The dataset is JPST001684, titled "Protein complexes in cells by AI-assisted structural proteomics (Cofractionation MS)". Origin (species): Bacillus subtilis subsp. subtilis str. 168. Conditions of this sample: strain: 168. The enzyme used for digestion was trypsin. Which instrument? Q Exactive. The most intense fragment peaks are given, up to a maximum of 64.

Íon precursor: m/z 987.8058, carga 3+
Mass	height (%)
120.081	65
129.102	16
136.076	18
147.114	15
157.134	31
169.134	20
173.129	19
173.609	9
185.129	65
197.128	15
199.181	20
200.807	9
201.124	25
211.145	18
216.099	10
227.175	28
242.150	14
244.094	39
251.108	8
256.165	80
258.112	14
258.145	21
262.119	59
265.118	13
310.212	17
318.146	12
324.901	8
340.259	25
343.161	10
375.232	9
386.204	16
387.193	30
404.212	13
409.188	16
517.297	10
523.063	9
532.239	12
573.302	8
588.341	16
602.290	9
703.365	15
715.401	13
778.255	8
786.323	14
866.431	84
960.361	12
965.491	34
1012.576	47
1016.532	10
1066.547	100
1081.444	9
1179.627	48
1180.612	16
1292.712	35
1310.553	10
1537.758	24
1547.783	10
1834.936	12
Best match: FNFSDDSAETNVNEVLITVYDALQEK, strong, 90%
Molecular formula: C130H197N31O48 | Theoretical neutral mass: 2960.3927 Da | Error: +1.0 ppm | Share of listed intensity explained: 65% | Bond coverage: 12 of 25 | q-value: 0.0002 | Protein: UPF0297 protein YrzL (yrzL, Q7WY61) | Organism: Bacillus subtilis | Observed mass: 2960.396 Da
Matched peaks: y9 (1066.547), y7 (866.431), imm(F) (120.081), internal AL (185.129), b2 (262.119), y10 (1179.627), internal NE (244.094), y11 (1292.712), y8 (965.491), internal AL-CO (157.134), y3-NH3 (387.193), internal LI (227.175), internal TV (201.124), y2-H2O (258.145), internal LI-CO (199.181), internal TV-CO (173.129), imm(Y) (136.076), y1-H2O (129.102), y5 (588.341), y3-H2O (386.204), b3 (409.188), y1 (147.114), y6 (703.365), internal LQ (242.150), y3 (404.212), internal VNE (343.161), y4 (517.297), internal TN (216.099)